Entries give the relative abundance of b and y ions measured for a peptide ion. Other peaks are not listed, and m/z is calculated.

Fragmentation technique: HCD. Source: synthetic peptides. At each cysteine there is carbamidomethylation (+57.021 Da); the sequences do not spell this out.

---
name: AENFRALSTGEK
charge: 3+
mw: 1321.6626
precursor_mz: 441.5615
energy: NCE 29
mz: [147.113, 201.087, 276.155, 333.177, 431.243, 434.225, 504.777, 521.257, 561.799, 618.299, 626.320, 634.341, 689.337, 705.378, 802.421]
abundance: [10.0, 14.0, 2.0, 5.0, 3.0, 5.0, 12.0, 13.0, 100.0, 5.0, 41.0, 2.0, 4.0, 3.0, 1.0]
assignment: ["y_1", "b_2", "y_2", "y_3", "y_8++", "y_4", "y_9++", "y_5", "y_10++", "b_5", "y_11++", "y_6", "b_6", "y_7", "b_7"]

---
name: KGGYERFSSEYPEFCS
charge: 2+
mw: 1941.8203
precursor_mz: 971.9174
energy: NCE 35
mz: [106.050, 186.124, 266.081, 406.208, 413.149, 506.746, 535.251, 571.267, 639.244, 652.799, 691.352, 701.325, 765.847, 802.308, 838.421, 839.381, 925.453, 1012.485, 1141.527, 1304.591, 1530.686]
abundance: [3.0, 4.0, 85.0, 5.0, 29.0, 4.0, 4.0, 36.0, 46.0, 49.0, 13.0, 28.0, 28.0, 7.0, 5.0, 7.0, 6.0, 6.0, 100.0, 44.0, 9.0]
assignment: ["y_1", "b_2", "y_2", "b_4", "y_3", "b_9++", "b_5", "b_10++", "y_5", "b_11++", "b_6", "b_12++", "b_13++", "y_6", "b_7", "b_14++", "b_8", "b_9", "b_10", "b_11", "b_13"]

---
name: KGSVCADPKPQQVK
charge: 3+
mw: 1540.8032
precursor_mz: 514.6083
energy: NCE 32
mz: [147.113, 246.181, 300.179, 364.227, 372.224, 374.240, 412.753, 502.298, 532.255, 584.793, 585.800, 599.351, 603.292, 635.335, 648.822, 678.851, 698.356, 707.361, 718.319, 727.446, 824.499]
abundance: [5.0, 2.0, 5.0, 5.0, 4.0, 3.0, 73.0, 2.0, 2.0, 1.0, 3.0, 100.0, 3.0, 1.0, 1.0, 2.0, 1.0, 11.0, 78.0, 4.0, 8.0]
assignment: ["y_1", "y_2", "y_5++", "y_6++", "b_4", "y_3", "y_7++", "y_4", "b_5", "b_11++", "y_10++", "y_5", "b_6", "y_11++", "b_12++", "y_12++", "b_13++", "y_13++", "b_7", "y_6", "y_7"]

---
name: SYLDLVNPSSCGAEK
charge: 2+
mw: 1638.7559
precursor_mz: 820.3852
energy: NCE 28
mz: [147.113, 251.103, 276.155, 364.187, 404.214, 475.206, 479.214, 592.298, 651.277, 691.366, 695.338, 738.309, 805.409, 835.361, 949.404, 1048.473, 1161.557, 1276.584, 1389.668]
abundance: [2.0, 32.0, 2.0, 9.0, 4.0, 1.0, 30.0, 22.0, 8.0, 12.0, 2.0, 7.0, 5.0, 100.0, 98.0, 44.0, 12.0, 20.0, 4.0]
assignment: ["y_1", "b_2", "y_2", "b_3", "y_4", "y_9++", "b_4", "b_5", "y_6", "b_6", "y_13++", "y_7", "b_7", "y_8", "y_9", "y_10", "y_11", "y_12", "y_13"]

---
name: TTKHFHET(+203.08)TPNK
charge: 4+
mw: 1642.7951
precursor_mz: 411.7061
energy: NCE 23
mz: [147.113, 203.103, 358.208, 376.696, 441.217, 481.241]
abundance: [2.0, 2.0, 2.0, 3.0, 3.0, 100.0]
assignment: ["y_1", "b_2", "y_3", "b_6++", "b_7++", "y_10+++"]

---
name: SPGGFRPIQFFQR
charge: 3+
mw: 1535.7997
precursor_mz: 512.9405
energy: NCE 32
mz: [175.119, 185.092, 242.114, 450.246, 597.314, 619.843, 648.354, 676.865, 725.391, 935.510]
abundance: [3.0, 5.0, 1.0, 2.0, 5.0, 3.0, 14.0, 100.0, 10.0, 4.0]
assignment: ["y_1", "b_2", "b_3", "y_3", "y_4", "y_9++", "y_10++", "y_11++", "y_12++", "y_7"]

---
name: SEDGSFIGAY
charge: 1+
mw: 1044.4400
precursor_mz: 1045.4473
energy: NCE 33
mz: [182.081, 217.082, 253.118, 310.140, 332.109, 423.224, 476.162, 623.231, 736.315]
abundance: [56.8, 75.0, 52.3, 38.6, 72.7, 29.5, 81.8, 100.0, 15.9]
assignment: ["y_1", "b_2", "y_2", "y_3", "b_3", "y_4", "b_5", "b_6", "b_7"]